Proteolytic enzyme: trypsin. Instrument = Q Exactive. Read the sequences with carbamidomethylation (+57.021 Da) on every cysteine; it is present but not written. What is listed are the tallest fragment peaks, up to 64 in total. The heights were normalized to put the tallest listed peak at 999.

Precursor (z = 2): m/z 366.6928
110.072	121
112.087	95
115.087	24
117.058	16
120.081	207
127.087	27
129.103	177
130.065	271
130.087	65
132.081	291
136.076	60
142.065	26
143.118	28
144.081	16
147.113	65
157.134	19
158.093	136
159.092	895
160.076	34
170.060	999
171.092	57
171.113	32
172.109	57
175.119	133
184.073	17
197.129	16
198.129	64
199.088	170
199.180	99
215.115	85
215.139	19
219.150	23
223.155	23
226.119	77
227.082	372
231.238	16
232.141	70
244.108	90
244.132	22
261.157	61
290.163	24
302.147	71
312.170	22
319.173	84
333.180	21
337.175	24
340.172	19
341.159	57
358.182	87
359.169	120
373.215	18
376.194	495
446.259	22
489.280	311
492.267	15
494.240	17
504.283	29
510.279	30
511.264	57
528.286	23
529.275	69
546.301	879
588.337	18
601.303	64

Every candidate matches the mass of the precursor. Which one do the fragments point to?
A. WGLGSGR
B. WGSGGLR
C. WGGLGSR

Best fit: A
The number of matched b and y ions is 7 for A, 4 for B and 5 for C.

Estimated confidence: confident
Marked peaks: 159.09: Imm-W | 546.30: y6 | 376.19: y4 | 489.28: y5 | 158.09: y1-NH3 | 175.12: y1 | 359.17: y4-NH3 | 112.09: Imm-R-NH3 | 244.11: b2 | 358.18: prec-NH3++ | 215.12: y2-NH3 | 319.17: y3 | 302.15: y3-NH3 | 232.14: y2 | 529.28: y6-NH3 | 171.11: int(GL) | 143.12: int(GL-CO) | 528.29: y6-H2O